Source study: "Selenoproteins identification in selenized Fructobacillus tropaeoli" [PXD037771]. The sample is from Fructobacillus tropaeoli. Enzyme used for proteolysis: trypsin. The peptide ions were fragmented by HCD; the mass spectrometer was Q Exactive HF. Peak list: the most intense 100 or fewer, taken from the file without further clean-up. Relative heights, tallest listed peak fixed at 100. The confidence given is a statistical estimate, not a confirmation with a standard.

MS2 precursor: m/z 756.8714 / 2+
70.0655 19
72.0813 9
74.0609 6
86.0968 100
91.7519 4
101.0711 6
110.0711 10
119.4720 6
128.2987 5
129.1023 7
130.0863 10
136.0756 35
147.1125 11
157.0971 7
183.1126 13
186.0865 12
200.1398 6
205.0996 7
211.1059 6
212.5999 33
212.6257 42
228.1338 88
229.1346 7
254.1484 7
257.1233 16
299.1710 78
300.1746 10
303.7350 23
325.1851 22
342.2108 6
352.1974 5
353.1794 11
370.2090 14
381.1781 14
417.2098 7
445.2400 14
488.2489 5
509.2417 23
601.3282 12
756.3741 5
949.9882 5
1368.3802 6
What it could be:
1) LNAAYSLDGVGASM(ox)K, 0.90
Elemental formula: C64H105N17O23S; Precursor error: -0.5 ppm; Cleavages seen: 6 of 14; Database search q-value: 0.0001; Protein match: LytR-Cps2A-Psr (LCP) family (Peptidoglyca n teichoic acid transferase) (Cps2a) (FTRO_0041500, A0A3F3H9F5)
Peak annotations:
y1 147.1125
y3 381.1781
y5 509.2417
b2 228.1338
b3 299.1710
b4 370.2090
y1-18 129.1023
y1-17 130.0863
y5-64 445.2400
y7-64 601.3282
b2-17 211.1059
b4-18 352.1974
b4-17 353.1794
a2 200.1398
a4 342.2108
GV internal 157.0971
NA internal 186.0865
NAA internal 257.1233
Imm-V 72.0813
Imm-L/I 86.0968
Imm-Y 136.0756
b2 iso1 229.1346
b3 iso1 300.1746